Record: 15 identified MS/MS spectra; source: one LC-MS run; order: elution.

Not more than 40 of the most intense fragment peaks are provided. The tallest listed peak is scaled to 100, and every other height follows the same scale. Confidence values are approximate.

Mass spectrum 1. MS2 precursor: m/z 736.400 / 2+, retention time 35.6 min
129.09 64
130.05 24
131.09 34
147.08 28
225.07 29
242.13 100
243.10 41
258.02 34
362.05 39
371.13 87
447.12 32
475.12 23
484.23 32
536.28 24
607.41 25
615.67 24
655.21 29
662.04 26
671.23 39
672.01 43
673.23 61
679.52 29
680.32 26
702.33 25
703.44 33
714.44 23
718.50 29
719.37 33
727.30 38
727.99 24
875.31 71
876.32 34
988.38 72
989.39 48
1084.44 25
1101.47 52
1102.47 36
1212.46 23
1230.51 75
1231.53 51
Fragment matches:
* 147.08 = y1 +K
* 536.28 = y4 +FNK
* 673.23 = y5 +H
* 875.31 = y7 +SD
* 988.38 = y8 +L
* 1101.47 = y9 +I
* 1230.51 = y10 +E
* 615.67 = y10(2+)
* 242.13 = b2 +IQ
* 484.23 = b4 +EI
* 258.02 = y2-NH3
* 655.21 = y5-H2O
* 1084.44 = y9-NH3
* 1212.46 = y10-H2O
* 225.07 = b2-NH3
* 371.13 = b3 or y3-H2O
* 727.30 = p-H2O(2+)
* 876.32 = y7 13C
* 989.39 = y8 13C
* 1102.47 = y9 13C
* 1231.53 = y10 13C
Plausible peptides:
- IQEILSDHFNKK 0.99
Protein: Heat shock protein 70 (A0A913Y9W6) | Neutral mass: 1470.785 Da

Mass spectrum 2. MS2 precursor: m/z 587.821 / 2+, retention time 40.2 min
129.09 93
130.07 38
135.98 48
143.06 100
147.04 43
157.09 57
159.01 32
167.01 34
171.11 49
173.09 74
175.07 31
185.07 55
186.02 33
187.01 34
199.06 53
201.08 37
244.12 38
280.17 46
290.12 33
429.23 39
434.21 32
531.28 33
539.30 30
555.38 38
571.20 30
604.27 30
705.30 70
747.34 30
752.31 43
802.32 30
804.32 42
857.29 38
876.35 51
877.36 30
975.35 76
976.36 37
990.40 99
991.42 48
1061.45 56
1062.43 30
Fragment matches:
* 147.04 = y1 +K
* 434.21 = y4 +TEG
* 604.27 = y6 +GL
* 705.30 = y7 +T
* 804.32 = y8 +V
* 990.40 = y10 +GE
* 1061.45 = y11 +A
* 531.28 = y11(2+)
* 185.07 = b2 +IA
* 571.20 = b6
* 129.09 = y1-H2O
* 167.01 = b2-H2O
* 157.09 = a2
* 991.42 = y10 13C
* 1062.43 = y11 13C
Plausible peptides:
- IAGEVTGLTEGK 0.99
Protein: Superoxide dismutase [Cu-Zn] (A0A913WXQ6) | Neutral mass: 1173.627 Da

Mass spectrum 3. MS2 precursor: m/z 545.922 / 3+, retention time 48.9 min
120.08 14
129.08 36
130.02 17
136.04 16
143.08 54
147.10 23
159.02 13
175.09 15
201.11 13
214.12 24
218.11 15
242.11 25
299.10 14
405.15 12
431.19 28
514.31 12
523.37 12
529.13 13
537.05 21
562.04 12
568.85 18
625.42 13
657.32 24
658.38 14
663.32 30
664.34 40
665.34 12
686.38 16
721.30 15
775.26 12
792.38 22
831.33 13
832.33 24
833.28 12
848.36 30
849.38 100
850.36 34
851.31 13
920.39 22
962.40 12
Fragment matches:
* 175.09 = y1 +R
* 431.19 = y3 +QQ
* 657.32 = y5 +II
* 562.04 = b5
* 405.15 = a4
* 658.38 = y5 13C
Plausible peptides:
- GM[+15.9949]DLEEC[+57.0215]QIIQQR 0.90
Neutral mass: 1634.744 Da

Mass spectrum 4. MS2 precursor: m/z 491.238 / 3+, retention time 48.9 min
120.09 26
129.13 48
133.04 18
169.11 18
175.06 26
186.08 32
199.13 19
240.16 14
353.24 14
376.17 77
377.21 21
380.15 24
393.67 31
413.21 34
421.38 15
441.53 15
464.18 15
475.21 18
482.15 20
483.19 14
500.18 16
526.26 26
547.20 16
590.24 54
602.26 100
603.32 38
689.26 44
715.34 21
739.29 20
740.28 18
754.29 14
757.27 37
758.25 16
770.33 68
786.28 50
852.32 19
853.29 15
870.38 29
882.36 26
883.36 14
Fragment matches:
* 175.06 = y1 +R
* 413.21 = y3 +TH
* 526.26 = y4 +I
* 754.29 = y6 +DI
* 882.36 = y8 +GA
* 590.24 = b5
* 883.36 = y8 13C
Plausible peptides:
- DC[+57.0215]NSLGADIITHR 0.90
Protein: GST C-terminal domain-containing protein (A0A913XX41) | Neutral mass: 1470.692 Da

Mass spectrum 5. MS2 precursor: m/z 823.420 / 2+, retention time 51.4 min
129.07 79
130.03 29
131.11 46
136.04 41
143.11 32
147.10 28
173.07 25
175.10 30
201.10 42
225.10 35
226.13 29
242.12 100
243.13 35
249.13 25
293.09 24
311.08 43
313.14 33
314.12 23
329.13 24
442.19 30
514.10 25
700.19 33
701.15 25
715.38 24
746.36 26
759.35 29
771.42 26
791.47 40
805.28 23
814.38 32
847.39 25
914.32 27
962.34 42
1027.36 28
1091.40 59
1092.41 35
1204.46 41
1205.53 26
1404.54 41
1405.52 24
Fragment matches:
* 147.10 = y1 +K
* 746.36 = y6
* 847.39 = y7 +T
* 962.34 = y8 +D
* 1091.40 = y9 +E
* 1204.46 = y10 +L
* 1404.54 = y12 +AE
* 242.12 = b2 +LQ
* 313.14 = b3 +A
* 442.19 = b4 +E
* 129.07 = y1-H2O
* 225.10 = b2-NH3
* 814.38 = p-H2O(2+)
* 1092.41 = y9 13C
* 1205.53 = y10 13C
* 1405.52 = y12 13C
Plausible peptides:
- LQAELEDTQQELTK 0.99
Protein: Leucine zipper transcription factor-like protein 1 (A0A913Y5W2) | Neutral mass: 1644.825 Da

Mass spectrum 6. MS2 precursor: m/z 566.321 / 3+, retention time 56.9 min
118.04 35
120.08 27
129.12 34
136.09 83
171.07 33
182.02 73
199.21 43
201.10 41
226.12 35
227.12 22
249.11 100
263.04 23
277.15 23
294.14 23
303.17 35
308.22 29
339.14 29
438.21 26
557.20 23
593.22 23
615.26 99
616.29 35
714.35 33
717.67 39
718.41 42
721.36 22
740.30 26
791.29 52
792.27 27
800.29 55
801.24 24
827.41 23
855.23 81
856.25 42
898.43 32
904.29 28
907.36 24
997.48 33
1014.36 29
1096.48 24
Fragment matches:
* 303.17 = y2 +RK
* 615.26 = y5 +PTN
* 308.22 = y5(2+)
* 714.35 = y6 +V
* 827.41 = y7 +I
* 898.43 = y8 +A
* 997.48 = y9 +V
* 1096.48 = y10 +V
* 718.41 = y13(2+) +PQI
* 791.29 = y14(2+) +M[+15.9949]
* 263.04 = b2 +DM[+15.9949]
* 616.29 = y5 13C
Plausible peptides:
- DM[+15.9949]PQIVVAIVPTNRK 0.99
Protein: Piwi-like protein 1 (A0A913WYK3) | Neutral mass: 1695.941 Da

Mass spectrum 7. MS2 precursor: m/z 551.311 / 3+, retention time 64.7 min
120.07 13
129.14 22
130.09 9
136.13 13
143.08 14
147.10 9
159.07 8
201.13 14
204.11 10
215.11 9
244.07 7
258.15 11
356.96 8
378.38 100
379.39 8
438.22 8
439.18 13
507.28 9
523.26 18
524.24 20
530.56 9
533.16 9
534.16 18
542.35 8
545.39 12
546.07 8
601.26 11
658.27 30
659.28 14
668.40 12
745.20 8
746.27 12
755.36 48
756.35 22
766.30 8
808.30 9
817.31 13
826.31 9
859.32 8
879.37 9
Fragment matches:
* 147.10 = y1 +K
* 204.11 = y2 +G
* 159.07 = y3(2+) +L
* 244.07 = y5(2+) +GL
* 601.26 = y7 +GG
* 658.27 = y8 +G
* 755.36 = y9 +P
* 378.38 = y9(2+)
* 258.15 = b3 +LGS
* 668.40 = b18(2+)
* 523.26 = b6-H2O
* 808.30 = b11-H2O
* 879.37 = b12-H2O
* 143.08 = a2
* 826.31 = b11 or y10
* 545.39 = p-H2O(3+)
* 659.28 = y8 13C
* 756.35 = y9 13C
Plausible peptides:
- LGSLGIGGGGGAPGGGGLLGK 0.90
Protein: non-specific serine/threonine protein kinase (A0A913YCT5) | Neutral mass: 1650.911 Da

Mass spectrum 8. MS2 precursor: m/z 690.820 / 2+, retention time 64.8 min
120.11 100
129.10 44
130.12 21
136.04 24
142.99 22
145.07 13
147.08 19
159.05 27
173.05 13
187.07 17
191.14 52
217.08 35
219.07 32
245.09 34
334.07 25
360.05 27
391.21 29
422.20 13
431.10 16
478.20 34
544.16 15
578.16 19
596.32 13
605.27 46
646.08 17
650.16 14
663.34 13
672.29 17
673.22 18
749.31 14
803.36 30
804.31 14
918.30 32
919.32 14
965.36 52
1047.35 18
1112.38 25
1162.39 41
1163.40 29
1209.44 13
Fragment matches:
* 147.08 = y1 +K
* 391.21 = y3 +PF
* 478.20 = y4 +S
* 803.36 = y7 +IPD
* 918.30 = y8 +D
* 1047.35 = y9 +E
* 1162.39 = y10 +D
* 219.07 = b2 +FA
* 334.07 = b3 +D
* 578.16 = b5 +ED
* 129.10 = y1-H2O
* 672.29 = y6-H2O
* 191.14 = a2
* 673.22 = b6-H2O or y6-NH3
* 804.31 = y7 13C
* 919.32 = y8 13C
* 1163.40 = y10 13C
Plausible peptides:
- FADEDIPDSPFK 0.99
Protein: Calponin-homology (CH) domain-containing protein (A0A913WYH0) | Neutral mass: 1379.625 Da

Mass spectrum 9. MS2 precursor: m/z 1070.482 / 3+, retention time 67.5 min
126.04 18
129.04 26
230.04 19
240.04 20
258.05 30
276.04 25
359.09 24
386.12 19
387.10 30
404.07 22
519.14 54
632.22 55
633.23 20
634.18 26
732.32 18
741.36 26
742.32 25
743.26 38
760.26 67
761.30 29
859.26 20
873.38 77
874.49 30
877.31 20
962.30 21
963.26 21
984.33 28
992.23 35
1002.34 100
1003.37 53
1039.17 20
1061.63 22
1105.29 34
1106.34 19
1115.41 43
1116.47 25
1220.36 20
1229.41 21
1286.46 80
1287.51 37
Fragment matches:
* 276.04 = y2 +EK
* 404.07 = y3 +Q
* 519.14 = y4 +D
* 632.22 = y5 +L
* 760.26 = y6 +Q
* 873.38 = y7 +I
* 1002.34 = y8 +E
* 1115.41 = y9 +I
* 1229.41 = y10 +N
* 1286.46 = y11 +G
* 230.04 = b2 +DN
* 359.09 = b3 +E
* 634.18 = b5 +QM[+15.9949]
* 877.31 = b7 +KD
* 992.23 = b8 +D
* 1105.29 = b9 +L
* 1220.36 = b10 +D
* 741.36 = b12(2+) +NM[+15.9949]
* 962.30 = b16(2+)
* 129.04 = y1-H2O
* 258.05 = y2-H2O
* 386.12 = y3-H2O
* 387.10 = y3-NH3
* 743.26 = y6-NH3
* 984.33 = y8-H2O
* 859.26 = b7-H2O
* 732.32 = b12-H2O(2+)
* 633.23 = y5 13C
* 761.30 = y6 13C
* 874.49 = y7 13C
* 1003.37 = y8 13C
* 1106.34 = b9 13C
* 1116.47 = y9 13C
* 1287.51 = y11 13C
Plausible peptides:
- DNEQM[+15.9949]KDDLDNM[+15.9949]QSNLGNIEIQLDQEK 0.99
Protein: Uncharacterized protein (A0A913XQA7) | Neutral mass: 3208.424 Da

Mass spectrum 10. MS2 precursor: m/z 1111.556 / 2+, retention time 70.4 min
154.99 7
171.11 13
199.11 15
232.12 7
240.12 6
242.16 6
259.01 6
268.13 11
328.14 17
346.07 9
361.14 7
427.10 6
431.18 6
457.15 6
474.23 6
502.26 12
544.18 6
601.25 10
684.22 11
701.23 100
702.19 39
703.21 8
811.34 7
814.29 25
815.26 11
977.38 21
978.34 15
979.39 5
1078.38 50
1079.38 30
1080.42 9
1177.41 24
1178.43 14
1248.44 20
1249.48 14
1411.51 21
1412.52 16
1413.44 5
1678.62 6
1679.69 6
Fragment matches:
* 232.12 = y2 +GR
* 361.14 = y3 +E
* 701.23 = y6 +PNE
* 814.29 = y7 +I
* 977.38 = y8 +Y
* 1078.38 = y9 +T
* 1177.41 = y10 +V
* 1248.44 = y11 +A
* 1411.51 = y12 +Y
* 1678.62 = y15 +PGI
* 199.11 = b2 +VV
* 328.14 = b3 +E
* 457.15 = b4 +E
* 544.18 = b5 +S
* 811.34 = b8 +PGI
* 684.22 = y6-NH3
* 171.11 = a2
* 702.19 = y6 13C
* 815.26 = y7 13C
* 978.34 = y8 13C
* 1079.38 = y9 13C
* 1178.43 = y10 13C
* 1249.48 = y11 13C
* 1412.52 = y12 13C
* 1679.69 = y15 13C
Plausible peptides:
- VVEESPGIYAVTYIPNEEGR 0.99
Protein: Calponin-homology (CH) domain-containing protein (A0A913WYH0) | Neutral mass: 2221.097 Da

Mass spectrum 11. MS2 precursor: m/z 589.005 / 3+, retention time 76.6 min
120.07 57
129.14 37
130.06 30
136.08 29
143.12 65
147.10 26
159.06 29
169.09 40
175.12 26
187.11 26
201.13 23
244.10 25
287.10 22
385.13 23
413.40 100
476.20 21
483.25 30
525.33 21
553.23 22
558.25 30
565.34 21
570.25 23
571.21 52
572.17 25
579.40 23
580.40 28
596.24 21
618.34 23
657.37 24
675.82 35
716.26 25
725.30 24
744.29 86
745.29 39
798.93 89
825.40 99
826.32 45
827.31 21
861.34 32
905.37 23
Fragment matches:
* 147.10 = y1 +K
* 657.37 = y6
* 825.40 = y8 +PA
* 413.40 = y8(2+)
* 744.29 = b7
* 129.14 = y1-H2O
* 244.10 = y2-NH3
* 716.26 = a7
* 558.25 = y5 or b5
* 745.29 = b7 13C
* 826.32 = y8 13C
Plausible peptides:
- VM[+15.9949]LPTGEPVPAVLLANK 0.90
Protein: Ras-related protein Rab (A0A913X8M4) | Neutral mass: 1763.993 Da

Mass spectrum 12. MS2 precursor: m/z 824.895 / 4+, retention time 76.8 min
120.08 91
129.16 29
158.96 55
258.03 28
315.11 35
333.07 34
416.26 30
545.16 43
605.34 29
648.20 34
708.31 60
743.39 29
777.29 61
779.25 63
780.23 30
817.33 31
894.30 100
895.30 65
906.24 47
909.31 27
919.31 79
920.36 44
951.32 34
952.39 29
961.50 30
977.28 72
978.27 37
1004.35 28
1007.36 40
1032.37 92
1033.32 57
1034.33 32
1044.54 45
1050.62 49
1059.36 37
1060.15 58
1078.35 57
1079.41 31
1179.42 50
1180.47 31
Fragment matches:
* 333.07 = y3 +EGK
* 648.20 = y5 +WE
* 777.29 = y6 +E
* 906.24 = y7 +E
* 977.28 = y8 +A
* 1078.35 = y9 +T
* 1059.36 = y19(2+)
* 605.34 = b5
* 919.31 = b8 +QAD
* 1032.37 = b9 +I
* 1179.42 = b10 +F
* 961.50 = b17(2+)
* 1004.35 = a9
* 120.08 = F immonium
* 158.96 = W immonium
* 920.36 = b8 13C
* 978.27 = y8 13C
* 1033.32 = b9 13C
* 1079.41 = y9 13C
* 1180.47 = b10 13C
Plausible peptides:
- KSELFQADIFPDTKGDEPSLTAEEWEEGK 0.90
Protein: Coronin (A0A913Y1F7) | Neutral mass: 3295.551 Da

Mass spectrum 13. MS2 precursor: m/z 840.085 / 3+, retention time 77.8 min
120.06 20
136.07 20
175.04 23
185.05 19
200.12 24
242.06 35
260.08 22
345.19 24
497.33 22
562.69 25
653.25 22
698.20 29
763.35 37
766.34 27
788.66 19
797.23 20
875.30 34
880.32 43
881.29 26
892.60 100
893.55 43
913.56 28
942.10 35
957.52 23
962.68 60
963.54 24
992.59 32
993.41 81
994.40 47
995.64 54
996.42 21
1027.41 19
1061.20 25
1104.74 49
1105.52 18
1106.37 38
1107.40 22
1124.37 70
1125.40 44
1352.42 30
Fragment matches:
* 698.20 = y6
* 797.23 = y7 +V
* 1027.41 = y9 +TE
* 1124.37 = y10 +P
* 562.69 = y10(2+)
* 763.35 = y14(2+)
* 653.25 = b6
* 766.34 = b7 +I
* 880.32 = b8 +N
* 993.41 = b9 +L
* 497.33 = b9(2+)
* 1106.37 = b10 +L
* 1104.74 = b21(2+)
* 136.07 = Y immonium
* 881.29 = b8 13C
* 994.40 = b9 13C
* 1125.40 = y10 13C
Plausible peptides:
- DASEHIINLLNSSPTEVADTTYK 0.90
Protein: Caprin-1 dimerization domain-containing protein (A0A913WSZ2) | Neutral mass: 2517.233 Da

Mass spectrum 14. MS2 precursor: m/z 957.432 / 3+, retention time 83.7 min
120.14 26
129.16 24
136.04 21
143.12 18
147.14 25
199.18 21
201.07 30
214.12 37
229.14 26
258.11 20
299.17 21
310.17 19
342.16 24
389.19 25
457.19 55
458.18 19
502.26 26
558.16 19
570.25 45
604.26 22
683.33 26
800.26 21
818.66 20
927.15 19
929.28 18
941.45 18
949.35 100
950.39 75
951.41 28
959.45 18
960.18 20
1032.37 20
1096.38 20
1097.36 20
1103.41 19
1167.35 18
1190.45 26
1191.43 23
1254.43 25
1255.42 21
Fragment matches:
* 147.14 = y1 +K
* 310.17 = y2 +Y
* 457.19 = y3 +F
* 229.14 = y3(2+)
* 604.26 = y4 +F
* 949.35 = y7 +PTF
* 1096.38 = y8 +M[+15.9949]
* 1167.35 = y9 +A
* 1254.43 = y10 +S
* 214.12 = b2 +VN
* 800.26 = b7
* 929.28 = b8 +E
* 129.16 = y1-H2O
* 120.14 = F immonium
* 136.04 = Y immonium
* 458.18 = y3 13C
* 950.39 = y7 13C
* 1255.42 = y10 13C
Plausible peptides:
- VNVDENEETSEAEGISAM[+15.9949]PTFFFYK 0.90
Protein: Thioredoxin (A0A913WZC5) | Neutral mass: 2869.274 Da

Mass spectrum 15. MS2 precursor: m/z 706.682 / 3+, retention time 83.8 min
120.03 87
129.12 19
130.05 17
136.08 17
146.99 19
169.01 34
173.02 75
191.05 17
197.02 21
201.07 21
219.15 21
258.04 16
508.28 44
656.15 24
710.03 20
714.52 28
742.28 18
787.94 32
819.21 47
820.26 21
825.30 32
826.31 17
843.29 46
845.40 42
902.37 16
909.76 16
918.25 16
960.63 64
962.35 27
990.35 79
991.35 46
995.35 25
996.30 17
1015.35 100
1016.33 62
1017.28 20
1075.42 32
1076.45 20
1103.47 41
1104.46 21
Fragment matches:
* 146.99 = y1 +K
* 656.15 = y5
* 819.21 = y6 +Y
* 918.25 = y7 +V
* 1015.35 = y8 +P
* 508.28 = y8(2+)
* 995.35 = y16(2+)
* 742.28 = b6
* 843.29 = b7 +T
* 990.35 = b8 +F
* 1103.47 = b9 +L
* 825.30 = b7-H2O
* 258.04 = a2
* 120.03 = F immonium
* 136.08 = Y immonium
* 820.26 = y6 13C
* 991.35 = b8 13C
* 1016.33 = y8 13C
* 1104.46 = b9 13C
Plausible peptides:
- ERIDVETFLPVYSDFC[+57.0215]K 0.99
Protein: EF-hand domain-containing protein (A0A913X7K1) | Neutral mass: 2117.024 Da

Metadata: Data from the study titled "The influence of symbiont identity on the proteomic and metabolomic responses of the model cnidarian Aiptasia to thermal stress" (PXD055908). Biological source: Exaiptasia diaphana. Sample conditions: material: host tissue fraction (symbionts removed). Cleaved with trypsin. Which instrument and fragmentation? Orbitrap Fusion Lumos and HCD. Expect fragment mass errors of up to 0.5 m/z.